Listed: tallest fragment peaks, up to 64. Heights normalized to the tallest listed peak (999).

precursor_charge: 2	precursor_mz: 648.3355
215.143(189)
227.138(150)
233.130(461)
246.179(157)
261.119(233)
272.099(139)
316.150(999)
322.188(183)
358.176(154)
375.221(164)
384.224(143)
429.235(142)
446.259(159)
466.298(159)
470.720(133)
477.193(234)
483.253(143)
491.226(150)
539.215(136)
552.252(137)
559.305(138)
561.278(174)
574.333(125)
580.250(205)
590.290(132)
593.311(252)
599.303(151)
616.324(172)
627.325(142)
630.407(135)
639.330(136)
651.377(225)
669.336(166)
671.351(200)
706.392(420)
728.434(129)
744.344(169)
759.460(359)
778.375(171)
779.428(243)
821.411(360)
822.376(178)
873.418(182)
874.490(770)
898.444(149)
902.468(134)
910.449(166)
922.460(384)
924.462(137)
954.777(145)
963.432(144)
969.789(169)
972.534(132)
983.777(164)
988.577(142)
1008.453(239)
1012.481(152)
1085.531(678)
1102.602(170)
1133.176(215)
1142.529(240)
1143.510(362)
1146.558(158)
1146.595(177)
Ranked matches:
* LPYTDLSSMIR 0.99
Modifications: none
Molecular formula: C57H94N14O18S
Calculated mass: 1294.6591 Da
Mass error: -2.1 ppm
Bond coverage: 6 of 10
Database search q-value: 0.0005
Marked peaks: y5 593.311; y6 706.392; y7 821.411; y8 922.460; y9 1085.531; b5 590.290; b9 1008.453; prec-H2O²⁺ 639.330

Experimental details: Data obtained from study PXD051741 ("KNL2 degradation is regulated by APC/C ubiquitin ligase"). Source organism: Arabidopsis thaliana. Sample conditions: extract: IgG bead affinity purification, in-gel tryptic digest. Digestion enzyme: trypsin. Acquisition was done on maXis.